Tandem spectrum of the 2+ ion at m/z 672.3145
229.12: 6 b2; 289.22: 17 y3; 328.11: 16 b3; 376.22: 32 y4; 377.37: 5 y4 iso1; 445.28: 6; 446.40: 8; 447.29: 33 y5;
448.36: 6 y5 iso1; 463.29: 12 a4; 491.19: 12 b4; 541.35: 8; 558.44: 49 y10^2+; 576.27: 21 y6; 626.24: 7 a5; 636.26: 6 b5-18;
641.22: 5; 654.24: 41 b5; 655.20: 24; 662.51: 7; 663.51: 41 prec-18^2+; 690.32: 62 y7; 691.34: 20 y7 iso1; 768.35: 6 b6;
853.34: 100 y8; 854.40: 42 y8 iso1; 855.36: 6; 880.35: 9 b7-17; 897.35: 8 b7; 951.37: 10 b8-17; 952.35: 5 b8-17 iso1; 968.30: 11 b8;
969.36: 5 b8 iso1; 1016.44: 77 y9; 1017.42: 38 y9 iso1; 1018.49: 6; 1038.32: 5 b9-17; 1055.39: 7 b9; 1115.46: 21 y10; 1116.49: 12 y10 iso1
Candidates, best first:
- IDVYYNEASGGR (almost certain, 99%)
Modified residues: none
Calculated monoisotopic mass: 1342.6153 Da
Error: -0.7 ppm
Intensity explained: 91%
Bonds covered: 8 of 11
Stretches of unproven order: I1-D2, G10-R12

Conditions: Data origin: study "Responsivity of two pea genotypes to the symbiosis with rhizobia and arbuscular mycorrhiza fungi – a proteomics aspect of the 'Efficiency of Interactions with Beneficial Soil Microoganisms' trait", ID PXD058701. This one is from Lathyrus oleraceus. The study compares root proteome responses of a highly symbiotically responsive pea genotype (k-8274) and a low-responsive genotype (k-3358) grown in non-sterile soil. Plants were left uninoculated, given mineral nitrogen, inoculated with rhizobia, or co-inoculated with rhizobia and arbuscular mycorrhizal fungi, and roots were harvested after four weeks. This deposit holds only a subset of runs (control and rhizobia plus AMF). Sample conditions: strain: k-3358 (low responsive); material: root; treatment: non-inoculated control; time: 4 weeks growth; medium: non-sterile soil. Proteolysis: trypsin. The instrument in this experiment was LTQ Orbitrap; ions were fragmented by CID. Fragment masses are of low resolution, good to about 0.5 m/z.